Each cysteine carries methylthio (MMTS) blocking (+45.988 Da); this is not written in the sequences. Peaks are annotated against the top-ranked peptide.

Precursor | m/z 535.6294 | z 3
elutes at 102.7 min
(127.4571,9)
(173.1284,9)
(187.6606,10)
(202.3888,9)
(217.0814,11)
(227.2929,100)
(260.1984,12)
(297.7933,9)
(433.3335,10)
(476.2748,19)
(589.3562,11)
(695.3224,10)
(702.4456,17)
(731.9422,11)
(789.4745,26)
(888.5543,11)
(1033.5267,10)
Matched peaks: 260.1984 (y_2), 476.2748 (y_4), 589.3562 (y_5), 702.4456 (y_6), 789.4745 (y_7), 888.5543 (y_8)
Top candidate: AQTTTDVVSLLSEIK, 90%
Mods: none
Formula: C69H121N17O26
Precursor error: -0.3 ppm
Bond coverage: 6 of 14
Neutral mass: 1603.866 Da
Order not fixed by the main ion series: A1-V7, S12-E13, I14-K15

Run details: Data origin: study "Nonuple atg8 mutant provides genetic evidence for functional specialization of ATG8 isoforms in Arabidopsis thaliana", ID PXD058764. Material from Arabidopsis thaliana was analysed. Conditions of this sample: strain: Col-0; material: seedlings, 7-day-old; extract: streptavidin pull-down of biotinylated proteins, on-bead trypsin digest. The proteins had been digested by trypsin. These are HCD spectra acquired on Orbitrap Exploris 480.